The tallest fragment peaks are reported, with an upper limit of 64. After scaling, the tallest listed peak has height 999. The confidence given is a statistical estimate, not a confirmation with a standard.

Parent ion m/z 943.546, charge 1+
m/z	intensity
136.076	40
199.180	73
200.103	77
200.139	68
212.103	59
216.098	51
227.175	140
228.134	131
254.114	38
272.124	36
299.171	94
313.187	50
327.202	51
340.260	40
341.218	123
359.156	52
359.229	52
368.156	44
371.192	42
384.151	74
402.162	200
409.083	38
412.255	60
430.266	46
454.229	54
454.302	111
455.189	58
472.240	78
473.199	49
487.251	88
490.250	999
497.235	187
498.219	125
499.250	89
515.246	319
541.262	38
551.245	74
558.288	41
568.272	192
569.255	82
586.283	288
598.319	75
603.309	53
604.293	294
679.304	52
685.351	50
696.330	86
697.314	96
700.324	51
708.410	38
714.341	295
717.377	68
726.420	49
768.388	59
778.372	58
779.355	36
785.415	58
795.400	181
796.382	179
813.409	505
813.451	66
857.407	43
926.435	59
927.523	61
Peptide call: LILNKDDI, probability 35%; IIINPSSSL, probability 35%
The evidence is split between these peptides.
Measured neutral mass: 942.539 Da
Matched peaks, taking the likeliest candidate: 199.180 is a2, 227.175 is b2, 340.260 is b3, 341.218 is internal ILN, 359.156 is internal KDD, 454.302 is b4, 472.240 is y4-18, 473.199 is internal NKDD, 490.250 is y4, 586.283 is y5-18, 604.293 is y5, 717.377 is y6

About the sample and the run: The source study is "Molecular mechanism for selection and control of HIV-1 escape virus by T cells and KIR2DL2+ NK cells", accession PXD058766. The study covers Homo sapiens and Human immunodeficiency virus 1. The sample: strain: CD4.221-C*12:02; material: B lymphoblastoid cells; treatment: HIV-1 NL4-3 PolV472A infection; genotype: virus Pol V472A mutant; time: 3 days post infection; extract: HLA class I peptides (W6/32 immunoprecipitation); fraction: even fraction pool. The analysis was done without digesting the sample with a protease. What were the spectra measured on? Q Exactive HF.